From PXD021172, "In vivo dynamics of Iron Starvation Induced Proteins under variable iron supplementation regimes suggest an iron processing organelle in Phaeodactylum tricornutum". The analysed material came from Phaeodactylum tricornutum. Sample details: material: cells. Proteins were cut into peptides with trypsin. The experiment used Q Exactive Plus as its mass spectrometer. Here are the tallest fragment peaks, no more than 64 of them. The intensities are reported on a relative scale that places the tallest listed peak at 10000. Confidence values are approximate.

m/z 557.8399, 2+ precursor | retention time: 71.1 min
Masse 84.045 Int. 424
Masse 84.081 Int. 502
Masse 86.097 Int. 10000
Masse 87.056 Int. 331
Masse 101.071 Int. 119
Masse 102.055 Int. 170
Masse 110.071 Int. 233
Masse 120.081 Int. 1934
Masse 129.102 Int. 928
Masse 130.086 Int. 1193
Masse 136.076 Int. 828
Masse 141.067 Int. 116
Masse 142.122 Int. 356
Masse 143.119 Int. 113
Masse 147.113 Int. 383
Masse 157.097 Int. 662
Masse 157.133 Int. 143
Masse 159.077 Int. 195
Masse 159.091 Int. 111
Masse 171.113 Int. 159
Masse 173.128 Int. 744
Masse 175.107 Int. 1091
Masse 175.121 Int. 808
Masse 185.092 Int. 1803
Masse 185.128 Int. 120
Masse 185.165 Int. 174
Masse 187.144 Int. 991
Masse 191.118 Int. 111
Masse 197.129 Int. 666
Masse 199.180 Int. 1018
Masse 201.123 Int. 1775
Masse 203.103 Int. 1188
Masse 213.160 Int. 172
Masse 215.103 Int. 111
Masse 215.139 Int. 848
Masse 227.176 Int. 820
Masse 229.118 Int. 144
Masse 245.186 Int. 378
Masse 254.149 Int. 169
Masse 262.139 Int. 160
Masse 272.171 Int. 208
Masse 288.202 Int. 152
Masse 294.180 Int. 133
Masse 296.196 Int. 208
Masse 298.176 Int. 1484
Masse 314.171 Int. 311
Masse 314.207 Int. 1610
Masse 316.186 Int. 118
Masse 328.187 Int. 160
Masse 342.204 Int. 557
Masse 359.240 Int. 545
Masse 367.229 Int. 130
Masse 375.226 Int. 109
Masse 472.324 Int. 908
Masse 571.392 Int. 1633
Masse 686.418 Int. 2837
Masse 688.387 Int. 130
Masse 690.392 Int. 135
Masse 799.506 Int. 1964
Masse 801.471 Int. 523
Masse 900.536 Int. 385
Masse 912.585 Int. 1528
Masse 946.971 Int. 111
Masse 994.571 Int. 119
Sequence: ITVLEALLDK, very strong, 99%
Elemental formula: C51H91N11O16; Calculated mass: 1113.6645 Da; Cleavages seen: 6 of 9; Protein's organism: Phaeodactylum tricornutum; Measured neutral mass: 1113.665 Da
Assignments:
Masse 84.045 Int. 424 <imm(E-H2O)>
Masse 84.081 Int. 502 <imm(K-NH3)>
Masse 86.097 Int. 10000 <imm(L/I)>
Masse 87.056 Int. 331 <unassigned>
Masse 101.071 Int. 119 <unassigned>
Masse 102.055 Int. 170 <imm(E)>
Masse 110.071 Int. 233 <unassigned>
Masse 120.081 Int. 1934 <unassigned>
Masse 129.102 Int. 928 <y1-H2O>
Masse 130.086 Int. 1193 <y1-NH3>
Masse 136.076 Int. 828 <unassigned>
Masse 141.067 Int. 116 <unassigned>
Masse 142.122 Int. 356 <unassigned>
Masse 143.119 Int. 113 <unassigned>
Masse 147.113 Int. 383 <y1>
Masse 157.097 Int. 662 <unassigned>
Masse 157.133 Int. 143 <unassigned>
Masse 159.077 Int. 195 <unassigned>
Masse 159.091 Int. 111 <unassigned>
Masse 171.113 Int. 159 <unassigned>
Masse 173.128 Int. 744 <unassigned>
Masse 175.107 Int. 1091 <unassigned>
Masse 175.121 Int. 808 <unassigned>
Masse 185.092 Int. 1803 <unassigned>
Masse 185.128 Int. 120 <unassigned>
Masse 185.165 Int. 174 <unassigned>
Masse 187.144 Int. 991 <a2>
Masse 191.118 Int. 111 <unassigned>
Masse 197.129 Int. 666 <b2-H2O>
Masse 199.180 Int. 1018 <unassigned>
Masse 201.123 Int. 1775 <unassigned>
Masse 203.103 Int. 1188 <unassigned>
Masse 213.160 Int. 172 <unassigned>
Masse 215.103 Int. 111 <unassigned>
Masse 215.139 Int. 848 <b2>
Masse 227.176 Int. 820 <unassigned>
Masse 229.118 Int. 144 <unassigned>
Masse 245.186 Int. 378 <unassigned>
Masse 254.149 Int. 169 <unassigned>
Masse 262.139 Int. 160 <y2>
Masse 272.171 Int. 208 <unassigned>
Masse 288.202 Int. 152 <unassigned>
Masse 294.180 Int. 133 <unassigned>
Masse 296.196 Int. 208 <b3-H2O>
Masse 298.176 Int. 1484 <unassigned>
Masse 314.171 Int. 311 <int. LEA>
Masse 314.207 Int. 1610 <b3>
Masse 316.186 Int. 118 <unassigned>
Masse 328.187 Int. 160 <unassigned>
Masse 342.204 Int. 557 <int. VLE>
Masse 359.240 Int. 545 <unassigned>
Masse 367.229 Int. 130 <unassigned>
Masse 375.226 Int. 109 <y3>
Masse 472.324 Int. 908 <unassigned>
Masse 571.392 Int. 1633 <unassigned>
Masse 686.418 Int. 2837 <unassigned>
Masse 688.387 Int. 130 <y6>
Masse 690.392 Int. 135 <unassigned>
Masse 799.506 Int. 1964 <unassigned>
Masse 801.471 Int. 523 <y7>
Masse 900.536 Int. 385 <y8>
Masse 912.585 Int. 1528 <unassigned>
Masse 946.971 Int. 111 <unassigned>
Masse 994.571 Int. 119 <unassigned>